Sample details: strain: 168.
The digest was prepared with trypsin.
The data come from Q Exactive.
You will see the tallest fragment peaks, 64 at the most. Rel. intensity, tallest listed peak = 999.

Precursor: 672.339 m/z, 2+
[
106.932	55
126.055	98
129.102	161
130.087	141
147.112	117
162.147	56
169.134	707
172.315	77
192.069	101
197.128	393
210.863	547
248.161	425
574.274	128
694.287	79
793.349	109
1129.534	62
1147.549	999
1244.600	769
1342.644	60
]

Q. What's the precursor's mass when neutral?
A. The value is 1342.663 Da, the product of (m/z − 1.00728) and 2.

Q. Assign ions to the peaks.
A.
y1-H2O 129.102
y1-NH3 130.087
y1 147.112
a2 169.134
b2 197.128
y2 248.161
y11^2+ 574.274
y6 694.287
y7 793.349
y11-H2O 1129.534
y11 1147.549
y12 1244.600

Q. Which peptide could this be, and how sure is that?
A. {"VPPGTVVTDDDTK": 0.99}

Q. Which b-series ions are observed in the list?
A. b2.

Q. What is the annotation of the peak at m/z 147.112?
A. m/z 147.112 is due to y1, that is, the last residue (K), charge 1+.